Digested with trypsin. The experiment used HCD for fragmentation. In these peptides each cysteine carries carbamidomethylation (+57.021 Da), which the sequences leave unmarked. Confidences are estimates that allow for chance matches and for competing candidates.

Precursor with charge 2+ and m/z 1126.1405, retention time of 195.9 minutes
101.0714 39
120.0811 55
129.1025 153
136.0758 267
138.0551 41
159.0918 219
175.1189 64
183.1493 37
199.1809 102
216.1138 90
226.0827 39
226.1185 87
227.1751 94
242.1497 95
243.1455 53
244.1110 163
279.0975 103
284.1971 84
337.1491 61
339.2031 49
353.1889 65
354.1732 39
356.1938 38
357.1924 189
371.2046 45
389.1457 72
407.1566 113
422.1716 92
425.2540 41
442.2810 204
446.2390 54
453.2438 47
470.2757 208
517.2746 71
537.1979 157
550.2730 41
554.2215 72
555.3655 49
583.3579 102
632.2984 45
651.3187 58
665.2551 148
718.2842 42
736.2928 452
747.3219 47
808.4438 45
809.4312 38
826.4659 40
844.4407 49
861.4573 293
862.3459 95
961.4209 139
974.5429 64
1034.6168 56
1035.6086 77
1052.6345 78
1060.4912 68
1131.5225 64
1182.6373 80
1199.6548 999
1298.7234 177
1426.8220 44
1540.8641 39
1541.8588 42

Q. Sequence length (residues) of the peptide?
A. 19 residues.

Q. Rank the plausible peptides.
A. LLGWIQNKVPQLPITNFNR, confident, 99%

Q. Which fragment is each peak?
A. y1 +R 175.1189; y4 +NFN 550.2730; y5 +T 651.3187; y7 +PI 861.4573; y8 +L 974.5429; y10 +PQ 1199.6548; y11 +V 1298.7234; y12 +K 1426.8220; y13 +N 1540.8641; b2 +LL 227.1751; b3 +G 284.1971; b4 +W 470.2757; b5 +I 583.3579; b9 1052.6345; y10-NH3 1182.6373; b9-H2O 1034.6168; b9-NH3 1035.6086; a2 199.1809; a4 442.2810; a5 555.3655; int. PQ 226.1185; int. IQ 242.1497; int. NK 243.1455; int. PQL 339.2031; int. IQN 356.1938; int. LGW 357.1924; int. QNK 371.2046; immonium Q 101.0714; immonium F 120.0811; immonium W 159.0918; y13 isotope 1541.8588

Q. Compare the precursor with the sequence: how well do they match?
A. The error is +1.2 ppm, given a calculated m/z of 1126.1391.

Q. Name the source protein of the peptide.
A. Filamin-C (FLNC, Q14315), residues 165 to 183.

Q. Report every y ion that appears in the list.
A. y1, y4, y5, y7, y8, y10, y11, y12 and y13.